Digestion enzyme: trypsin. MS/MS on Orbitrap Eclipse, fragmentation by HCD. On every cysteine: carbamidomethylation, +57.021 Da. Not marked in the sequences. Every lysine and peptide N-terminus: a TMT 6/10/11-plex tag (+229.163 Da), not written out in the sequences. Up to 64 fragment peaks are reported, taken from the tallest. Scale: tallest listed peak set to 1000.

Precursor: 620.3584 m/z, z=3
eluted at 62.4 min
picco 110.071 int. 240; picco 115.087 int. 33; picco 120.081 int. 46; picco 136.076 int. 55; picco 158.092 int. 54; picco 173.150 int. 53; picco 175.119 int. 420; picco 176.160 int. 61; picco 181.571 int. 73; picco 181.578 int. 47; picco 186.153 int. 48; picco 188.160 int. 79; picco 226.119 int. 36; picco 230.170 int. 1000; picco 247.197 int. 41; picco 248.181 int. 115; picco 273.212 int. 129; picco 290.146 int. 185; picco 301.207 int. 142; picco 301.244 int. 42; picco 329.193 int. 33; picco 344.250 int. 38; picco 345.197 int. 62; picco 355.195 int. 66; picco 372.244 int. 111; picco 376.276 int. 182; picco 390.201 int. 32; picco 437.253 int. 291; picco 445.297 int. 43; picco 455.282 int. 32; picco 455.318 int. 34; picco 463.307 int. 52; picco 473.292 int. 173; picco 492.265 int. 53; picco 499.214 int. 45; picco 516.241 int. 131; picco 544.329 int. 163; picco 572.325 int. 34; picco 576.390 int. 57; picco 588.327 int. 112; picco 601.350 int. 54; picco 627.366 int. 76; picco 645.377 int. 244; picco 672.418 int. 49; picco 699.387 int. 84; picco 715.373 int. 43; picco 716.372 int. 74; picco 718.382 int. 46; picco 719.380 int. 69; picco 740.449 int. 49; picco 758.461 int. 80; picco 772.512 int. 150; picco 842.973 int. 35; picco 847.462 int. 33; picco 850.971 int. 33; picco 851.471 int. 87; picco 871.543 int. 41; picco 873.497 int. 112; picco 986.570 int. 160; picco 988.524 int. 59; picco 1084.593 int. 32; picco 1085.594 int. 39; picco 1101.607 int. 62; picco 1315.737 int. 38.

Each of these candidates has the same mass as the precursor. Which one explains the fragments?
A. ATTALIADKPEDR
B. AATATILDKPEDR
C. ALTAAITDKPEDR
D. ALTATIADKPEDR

Final answer: B, AATATILDKPEDR. b and y ions that find a matching peak: 11 for A, 18 for B, 11 for C and 11 for D.

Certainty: 0.99
What each peak is: 230.17: intact tag | 175.12: y1 | 437.25: y5 2+ | 645.38: b5 | 290.15: y2 | 473.29: b3 | 544.33: b4 | 986.57: b8 | 301.21: b1 | 516.24: y4 | 273.21: a1 | 873.50: y5 | 372.24: b2 | 699.39: int. DKPE | 758.46: b6 | 627.37: b5-H2O | 1101.61: y7 | 988.52: y6 | 158.09: y1-NH3 | 672.42: b9 2+ | 740.45: b6-H2O | 499.21: y4-NH3 | 445.30: a3 | 871.54: b7 | 1085.59: y7-NH3 13C | 1315.74: y9 | 344.25: a2 | 842.97: b12 2+ | 455.32: int. KP | 455.28: b3-H2O | 1084.59: y7-NH3